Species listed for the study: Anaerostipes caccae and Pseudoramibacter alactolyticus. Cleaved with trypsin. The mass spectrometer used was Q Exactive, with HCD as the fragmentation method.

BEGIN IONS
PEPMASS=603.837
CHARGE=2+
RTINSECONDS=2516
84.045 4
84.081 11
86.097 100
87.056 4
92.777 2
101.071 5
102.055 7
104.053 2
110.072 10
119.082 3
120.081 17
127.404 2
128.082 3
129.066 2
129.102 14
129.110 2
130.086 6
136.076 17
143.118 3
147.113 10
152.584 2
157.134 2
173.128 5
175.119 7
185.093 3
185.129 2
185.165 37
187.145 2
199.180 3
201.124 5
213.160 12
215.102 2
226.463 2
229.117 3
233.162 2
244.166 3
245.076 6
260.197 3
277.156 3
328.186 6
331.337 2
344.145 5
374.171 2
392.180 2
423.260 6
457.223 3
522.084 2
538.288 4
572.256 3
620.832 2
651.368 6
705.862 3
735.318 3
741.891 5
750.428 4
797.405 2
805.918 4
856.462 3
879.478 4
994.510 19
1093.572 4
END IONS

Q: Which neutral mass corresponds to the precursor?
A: (m/z − 1.00728) × 2 = 1205.659 Da.

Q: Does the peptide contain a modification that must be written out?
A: No reportable modification.

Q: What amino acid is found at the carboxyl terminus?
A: Lysine (K)

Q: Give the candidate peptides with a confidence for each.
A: IVDEVIDYIK
Confidence in the match: high, 99%
Not ruled out: n/a

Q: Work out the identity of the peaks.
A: [(84.045, "immonium E-18"), (84.081, "immonium K-17"), (86.097, "immonium L/I"), (102.055, "immonium E"), (129.102, "y1-18"), (130.086, "y1-17"), (136.076, "immonium Y"), (147.113, "y1"), (185.165, "a2"), (201.124, "internal EV-28"), (213.160, "b2"), (215.102, "internal VD"), (229.117, "internal EV"), (245.076, "internal DE"), (260.197, "y2"), (277.156, "internal YI"), (328.186, "b3"), (344.145, "internal VDE"), (392.180, "internal IDY"), (423.260, "y3"), (457.223, "b4"), (538.288, "y4"), (651.368, "y5"), (750.428, "y6"), (879.478, "y7"), (994.510, "y8"), (1093.572, "y9")]

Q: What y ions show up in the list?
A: y1, y2, y3, y4, y5, y6, y7, y8 and y9.

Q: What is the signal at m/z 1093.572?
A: What appears at m/z 1093.572 is y9, namely the last 9 residues (VDEVIDYIK), charge 1+.

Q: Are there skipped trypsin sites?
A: Zero missed sites.